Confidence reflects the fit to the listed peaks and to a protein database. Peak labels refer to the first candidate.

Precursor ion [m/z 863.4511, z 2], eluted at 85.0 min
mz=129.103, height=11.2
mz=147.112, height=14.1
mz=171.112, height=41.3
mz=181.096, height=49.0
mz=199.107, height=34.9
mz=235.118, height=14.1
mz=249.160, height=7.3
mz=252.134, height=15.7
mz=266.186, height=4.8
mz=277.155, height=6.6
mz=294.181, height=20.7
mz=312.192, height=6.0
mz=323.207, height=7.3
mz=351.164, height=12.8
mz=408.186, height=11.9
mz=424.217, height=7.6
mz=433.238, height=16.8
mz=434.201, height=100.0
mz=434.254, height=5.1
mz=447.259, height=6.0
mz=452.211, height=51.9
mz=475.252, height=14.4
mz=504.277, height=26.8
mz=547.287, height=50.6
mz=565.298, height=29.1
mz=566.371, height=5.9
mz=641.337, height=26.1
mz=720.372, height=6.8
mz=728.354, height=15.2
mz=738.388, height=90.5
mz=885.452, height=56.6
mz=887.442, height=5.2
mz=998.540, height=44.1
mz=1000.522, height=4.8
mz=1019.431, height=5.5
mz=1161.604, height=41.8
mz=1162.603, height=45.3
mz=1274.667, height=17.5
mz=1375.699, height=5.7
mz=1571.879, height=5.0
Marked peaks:
147.112	y1
433.238	y5
504.277	y6
641.337	y7
738.388	y8
885.452	y9
998.540	y10
1161.604	y11
1274.667	y12
351.164	b4
452.211	b5
565.298	b6
728.354	b7
129.103	y1-H2O
720.372	y8-H2O
434.201	b5-H2O
547.287	b6-H2O
424.217	a5
171.112	int(PT-CO)
181.096	int(PT-H2O)
199.107	int(PT)
235.118	int(PH)
249.160	int(LY-CO)
277.155	int(LY)
294.181	int(PTL-H2O)
312.192	int(PTL)
475.252	int(PTLY)
1162.603	y11 13C
ID: [-17.0265]-QAAPTLYIFPHAGGTAK [95%]
PTMs: cyclisation to pyroglutamate on the N-terminus; Chemical formula: C81H120N20O22; Calculated monoisotopic mass: 1724.8886 Da; Error: -0.6 ppm; Share of listed intensity explained: 91%; Cleavages seen: 10 of 16; Measured neutral mass: 1724.888 Da; Order taken from the database: Q1-P4, G13-A16

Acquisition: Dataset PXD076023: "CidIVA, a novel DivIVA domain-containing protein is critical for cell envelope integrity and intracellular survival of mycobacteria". Recorded for this sample: organism: Mycobacterium smegmatis; material: cell lysate immunoprecipitate; treatment: anti-FLAG pull-down; time: 12 h growth. The protease here was trypsin. MS/MS on orbitrap, fragmentation by HCD.